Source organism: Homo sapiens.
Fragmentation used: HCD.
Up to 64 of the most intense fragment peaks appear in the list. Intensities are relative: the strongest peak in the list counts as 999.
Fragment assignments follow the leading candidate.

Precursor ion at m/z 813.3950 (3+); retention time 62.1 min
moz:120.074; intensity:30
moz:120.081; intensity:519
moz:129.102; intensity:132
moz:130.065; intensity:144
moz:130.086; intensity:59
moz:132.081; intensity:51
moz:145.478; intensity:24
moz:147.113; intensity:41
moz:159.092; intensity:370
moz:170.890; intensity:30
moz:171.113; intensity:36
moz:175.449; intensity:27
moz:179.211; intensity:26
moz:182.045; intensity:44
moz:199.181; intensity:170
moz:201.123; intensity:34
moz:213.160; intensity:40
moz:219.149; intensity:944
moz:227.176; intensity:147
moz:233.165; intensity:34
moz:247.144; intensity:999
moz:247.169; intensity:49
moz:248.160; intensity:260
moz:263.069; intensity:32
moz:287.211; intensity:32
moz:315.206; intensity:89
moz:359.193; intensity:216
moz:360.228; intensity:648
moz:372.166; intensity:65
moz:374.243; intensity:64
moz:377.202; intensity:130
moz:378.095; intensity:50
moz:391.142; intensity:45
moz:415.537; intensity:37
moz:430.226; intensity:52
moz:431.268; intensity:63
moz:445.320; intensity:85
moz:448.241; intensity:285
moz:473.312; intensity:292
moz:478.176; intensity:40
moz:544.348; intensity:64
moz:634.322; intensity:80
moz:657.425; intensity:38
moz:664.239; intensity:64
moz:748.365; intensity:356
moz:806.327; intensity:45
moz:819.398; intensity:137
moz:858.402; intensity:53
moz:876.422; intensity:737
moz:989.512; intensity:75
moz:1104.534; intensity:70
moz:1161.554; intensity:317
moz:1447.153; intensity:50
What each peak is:
y(1)	147.113
y(2)	248.160
y(3)	377.202
y(4)	448.241
y(5)	634.322
y(6)	748.365
y(7)	819.398
y(8)	876.422
y(9)	989.512
y(10)	1104.534
y(11)	1161.554
b(2)	247.144
b(3)	360.228
b(4)	473.312
b(6)	657.425
y(1)-H2O	129.102
y(1)-NH3	130.086
y(3)-H2O	359.193
y(4)-H2O	430.226
y(8)-H2O	858.402
a(2)	219.149
a(4)	445.320
internal-LG	171.113
internal-II-CO	199.181
internal-VI	213.160
internal-II	227.176
internal-DM[Oxidation]	263.069
internal-ANW	372.166
internal-DDM[Oxidation]	378.095
internal-M[Oxidation]GW	391.142
immonium F	120.081
immonium W	159.092
Interpretation: FVIILADDM[Oxidation]GWGDLGANWAETK
Match confidence: confident, 98%
Runners-up: none in contention
Modifications: oxidation on M9; Cleavages seen: 15 of 21; Organism: Homo sapiens